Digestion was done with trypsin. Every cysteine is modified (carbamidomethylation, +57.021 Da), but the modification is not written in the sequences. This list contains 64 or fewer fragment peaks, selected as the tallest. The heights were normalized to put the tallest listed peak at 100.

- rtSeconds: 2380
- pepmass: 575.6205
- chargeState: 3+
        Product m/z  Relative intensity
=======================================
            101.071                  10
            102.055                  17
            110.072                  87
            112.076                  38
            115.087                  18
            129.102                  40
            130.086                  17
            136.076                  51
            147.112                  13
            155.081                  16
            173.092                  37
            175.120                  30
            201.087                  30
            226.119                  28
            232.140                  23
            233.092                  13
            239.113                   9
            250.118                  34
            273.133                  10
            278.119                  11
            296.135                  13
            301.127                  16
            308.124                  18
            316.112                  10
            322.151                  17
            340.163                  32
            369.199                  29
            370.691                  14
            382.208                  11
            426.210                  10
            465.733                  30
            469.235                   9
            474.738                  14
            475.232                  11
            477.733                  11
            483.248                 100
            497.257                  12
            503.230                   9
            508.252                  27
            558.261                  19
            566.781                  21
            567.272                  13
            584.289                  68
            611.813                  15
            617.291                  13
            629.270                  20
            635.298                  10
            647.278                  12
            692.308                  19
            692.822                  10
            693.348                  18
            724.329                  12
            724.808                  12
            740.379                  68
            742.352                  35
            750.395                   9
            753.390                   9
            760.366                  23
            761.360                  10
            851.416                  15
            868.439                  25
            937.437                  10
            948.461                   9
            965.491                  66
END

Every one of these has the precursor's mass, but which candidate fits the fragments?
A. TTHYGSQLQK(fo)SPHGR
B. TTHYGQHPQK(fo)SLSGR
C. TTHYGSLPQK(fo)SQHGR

The answer is C. In terms of matched b and y ions, the counts are 8 for A, 6 for B and 16 for C.

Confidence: 90%
Fragment ions: 101.071 is immonium Q, 110.072 is immonium H, 136.076 is immonium Y, 175.120 is y1, 226.119 is PQ internal, 232.140 is y2, 239.113 is TH internal, 273.133 is HY-CO internal, 301.127 is HY internal, 308.124 is YGS internal, 322.151 is b3-H2O, 340.163 is b3, 369.199 is y3, 370.691 is y6^2, 382.208 is PQK(fo) internal, 426.210 is y7-NH3^2, 474.738 is y8-NH3^2, 475.232 is a4, 483.248 is y8^2, 497.257 is y4, 503.230 is b4, 508.252 is y13^3, 584.289 is y5, 611.813 is y11^2, 629.270 is b6-H2O, 647.278 is b6, 693.348 is y12^2, 740.379 is y6, 742.352 is b7-H2O, 760.366 is b7, 851.416 is y7-NH3, 868.439 is y7, 948.461 is y8-NH3, 965.491 is y8